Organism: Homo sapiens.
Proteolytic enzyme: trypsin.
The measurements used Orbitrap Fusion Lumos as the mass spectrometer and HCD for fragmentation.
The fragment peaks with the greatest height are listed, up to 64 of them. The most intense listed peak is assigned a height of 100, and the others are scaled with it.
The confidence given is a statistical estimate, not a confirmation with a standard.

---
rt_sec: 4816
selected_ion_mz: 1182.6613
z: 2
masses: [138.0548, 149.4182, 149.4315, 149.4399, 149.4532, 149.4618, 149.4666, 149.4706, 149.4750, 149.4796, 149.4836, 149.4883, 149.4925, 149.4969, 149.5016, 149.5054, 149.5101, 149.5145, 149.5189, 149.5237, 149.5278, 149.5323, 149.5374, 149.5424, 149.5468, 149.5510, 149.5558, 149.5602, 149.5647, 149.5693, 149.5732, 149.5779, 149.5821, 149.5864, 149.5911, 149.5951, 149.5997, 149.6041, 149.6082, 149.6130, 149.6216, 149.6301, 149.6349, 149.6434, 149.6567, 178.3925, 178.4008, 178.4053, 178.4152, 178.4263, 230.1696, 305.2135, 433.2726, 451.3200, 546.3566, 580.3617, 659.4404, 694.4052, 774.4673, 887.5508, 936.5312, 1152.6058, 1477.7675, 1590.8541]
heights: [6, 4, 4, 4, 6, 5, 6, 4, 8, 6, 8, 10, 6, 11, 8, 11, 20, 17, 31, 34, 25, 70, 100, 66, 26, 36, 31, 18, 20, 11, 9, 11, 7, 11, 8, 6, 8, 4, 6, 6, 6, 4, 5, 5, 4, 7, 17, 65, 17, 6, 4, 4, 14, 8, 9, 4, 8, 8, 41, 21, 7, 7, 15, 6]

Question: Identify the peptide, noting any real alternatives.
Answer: (tmtpro)-QLLDLPLDTDLENEK(tmtpro)
ID confidence: 99%

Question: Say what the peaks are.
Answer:
  451.3200 y1
  580.3617 y2
  694.4052 y3
  936.5312 y5
  1152.6058 y7
  1477.7675 y10
  1590.8541 y11
  433.2726 b1
  546.3566 b2
  659.4404 b3
  774.4673 b4
  887.5508 b5
  305.2135 intact tag

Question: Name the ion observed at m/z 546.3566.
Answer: m/z 546.3566: b2, the first 2 residues (QL), charge 1+.